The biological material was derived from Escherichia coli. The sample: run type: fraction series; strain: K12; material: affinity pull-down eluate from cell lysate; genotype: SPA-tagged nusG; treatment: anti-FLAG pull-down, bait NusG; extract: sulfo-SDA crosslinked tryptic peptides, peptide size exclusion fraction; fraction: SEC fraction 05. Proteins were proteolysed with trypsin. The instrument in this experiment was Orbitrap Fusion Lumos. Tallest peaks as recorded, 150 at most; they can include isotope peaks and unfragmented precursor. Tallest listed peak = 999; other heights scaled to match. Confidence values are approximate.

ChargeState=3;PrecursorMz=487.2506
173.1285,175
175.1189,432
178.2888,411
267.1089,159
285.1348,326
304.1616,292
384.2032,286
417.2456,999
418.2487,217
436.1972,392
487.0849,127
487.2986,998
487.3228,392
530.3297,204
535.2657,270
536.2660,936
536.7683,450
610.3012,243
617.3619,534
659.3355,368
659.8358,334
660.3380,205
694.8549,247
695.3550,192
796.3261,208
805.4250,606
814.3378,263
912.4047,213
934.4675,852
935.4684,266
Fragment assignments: 175.12 y1, 304.16 y2, 417.25 y3, 530.33 y4, 617.36 y5, 805.43 y7, 934.47 y8, 536.27 y9^2+, 659.34 y11^2+, 694.85 y12^2+, 912.40 b9-H2O, 267.11 int(HE), 285.13 int(FH), 384.20 int(VFH), 418.25 y3 13C, 536.77 y9^2+ 13C, 659.84 y11^2+ 13C, 660.34 y11^2+ 13C2, 695.36 y12^2+ 13C, 935.47 y8 13C
Proposed peptide: AAVFHEGMSIIER, probability 99%
Formula: C64H102N18O19S
Calculated mass: 1458.7289 Da
Error: +0.7 ppm
Cleavages seen: 10 of 12
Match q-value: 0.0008
Protein match: RNA polymerase-associated protein RapA (rapA, P60241)